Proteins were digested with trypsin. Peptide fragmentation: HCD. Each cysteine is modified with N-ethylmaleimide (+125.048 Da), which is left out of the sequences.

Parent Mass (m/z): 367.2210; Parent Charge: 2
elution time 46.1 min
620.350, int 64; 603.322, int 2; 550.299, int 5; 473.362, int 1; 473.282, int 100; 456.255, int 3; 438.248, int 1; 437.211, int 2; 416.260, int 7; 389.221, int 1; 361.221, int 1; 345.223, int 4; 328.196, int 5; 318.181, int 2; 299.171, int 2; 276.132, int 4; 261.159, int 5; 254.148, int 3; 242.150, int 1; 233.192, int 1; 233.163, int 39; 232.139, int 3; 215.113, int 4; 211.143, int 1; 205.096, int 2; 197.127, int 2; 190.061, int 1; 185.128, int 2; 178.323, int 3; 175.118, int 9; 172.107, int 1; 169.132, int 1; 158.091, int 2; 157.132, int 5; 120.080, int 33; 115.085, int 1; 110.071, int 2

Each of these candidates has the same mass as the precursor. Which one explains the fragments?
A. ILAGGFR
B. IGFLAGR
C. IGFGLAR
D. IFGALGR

Selected: D, IFGALGR. Count of matched b and y ions: 2 for A, 5 for B, 4 for C and 9 for D.

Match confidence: confident, 99%
Fragment matches:
m/z 175.118: y1
m/z 232.139: y2
m/z 345.223: y3
m/z 416.260: y4
m/z 473.282: y5
m/z 620.350: y6
m/z 261.159: b2
m/z 318.181: b3
m/z 389.221: b4
m/z 158.091: y1-NH3
m/z 215.113: y2-NH3
m/z 328.196: y3-NH3
m/z 456.255: y5-NH3
m/z 603.322: y6-NH3
m/z 233.163: a2
m/z 361.221: a4
m/z 157.132: internal AL-CO
m/z 185.128: internal AL
m/z 205.096: internal FG
m/z 242.150: internal GAL
m/z 276.132: internal FGA
m/z 299.171: internal GALG
m/z 120.080: immonium F